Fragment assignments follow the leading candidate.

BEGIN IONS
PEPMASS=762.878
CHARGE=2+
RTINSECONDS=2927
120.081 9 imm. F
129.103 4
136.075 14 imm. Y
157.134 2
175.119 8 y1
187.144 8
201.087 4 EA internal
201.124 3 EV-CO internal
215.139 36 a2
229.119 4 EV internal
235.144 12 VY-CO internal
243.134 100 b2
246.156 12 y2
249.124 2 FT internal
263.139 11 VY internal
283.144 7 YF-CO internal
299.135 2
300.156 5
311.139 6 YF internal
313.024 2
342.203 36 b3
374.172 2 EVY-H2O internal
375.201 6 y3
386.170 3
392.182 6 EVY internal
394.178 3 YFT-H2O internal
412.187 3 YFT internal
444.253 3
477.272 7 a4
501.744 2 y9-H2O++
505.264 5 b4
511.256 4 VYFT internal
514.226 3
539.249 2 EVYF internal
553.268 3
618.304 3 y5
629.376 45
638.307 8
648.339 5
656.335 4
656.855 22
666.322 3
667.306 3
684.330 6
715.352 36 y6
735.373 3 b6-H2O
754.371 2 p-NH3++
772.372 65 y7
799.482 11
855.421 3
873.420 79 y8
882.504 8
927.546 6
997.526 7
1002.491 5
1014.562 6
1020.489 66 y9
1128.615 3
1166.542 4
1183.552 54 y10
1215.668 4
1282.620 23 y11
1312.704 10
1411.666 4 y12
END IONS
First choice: IEVYFTGPGWEAR (confidence 0.99)
Molecular formula: C72H101N17O20
Calculated mass: 1523.7409 Da
Matched intensity: 76%
Bond coverage: 11 of 12
Source protein: Transcription factor p65 (RELA, Q04206)
Organism: Homo sapiens
Measured neutral mass: 1523.741 Da
Order taken from the database: G9-W10

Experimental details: Species: Homo sapiens. These are HCD spectra.